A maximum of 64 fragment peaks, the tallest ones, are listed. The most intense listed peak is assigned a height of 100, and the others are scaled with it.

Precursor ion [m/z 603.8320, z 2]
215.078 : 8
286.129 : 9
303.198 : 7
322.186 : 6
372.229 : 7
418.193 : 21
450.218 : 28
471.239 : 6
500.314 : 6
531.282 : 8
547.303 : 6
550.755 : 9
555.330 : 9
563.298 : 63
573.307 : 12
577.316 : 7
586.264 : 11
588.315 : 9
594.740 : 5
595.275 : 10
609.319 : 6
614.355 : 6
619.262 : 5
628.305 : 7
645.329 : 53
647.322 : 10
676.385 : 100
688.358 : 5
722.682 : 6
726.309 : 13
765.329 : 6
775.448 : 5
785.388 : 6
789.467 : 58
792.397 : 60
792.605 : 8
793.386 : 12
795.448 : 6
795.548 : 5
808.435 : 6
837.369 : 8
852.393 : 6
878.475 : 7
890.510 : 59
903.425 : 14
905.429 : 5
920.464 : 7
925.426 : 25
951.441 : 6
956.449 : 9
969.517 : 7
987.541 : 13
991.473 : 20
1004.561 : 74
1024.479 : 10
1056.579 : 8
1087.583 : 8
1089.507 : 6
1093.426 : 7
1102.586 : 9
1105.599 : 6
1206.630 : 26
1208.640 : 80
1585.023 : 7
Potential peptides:
* TTNTILLSSEK, very strong, 99%
Mods: none | Theoretical neutral mass: 1205.6503 Da | Cleavages seen: 7 of 10 | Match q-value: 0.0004 | From protein: Desmocollin-2 (DSC2, Q02487) | Residues: 81-91 | Protein's organism: Homo sapiens | Observed mass: 1205.649 Da
Fragment assignments: [(450.218, "y4"), (563.298, "y5"), (676.385, "y6"), (789.467, "y7"), (890.510, "y8"), (1004.561, "y9"), (1105.599, "y10"), (418.193, "b4"), (531.282, "b5"), (987.541, "y9-17"), (1087.583, "y10-18")]

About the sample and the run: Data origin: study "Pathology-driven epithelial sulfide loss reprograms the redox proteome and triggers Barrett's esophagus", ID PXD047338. The analysed material came from Homo sapiens. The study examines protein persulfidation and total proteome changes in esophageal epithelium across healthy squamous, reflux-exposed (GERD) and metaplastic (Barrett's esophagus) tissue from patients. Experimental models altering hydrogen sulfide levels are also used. Experimental condition: material: esophageal biopsy. Protein digestion was performed with trypsin. What were the spectra measured on? timsTOF Pro 2.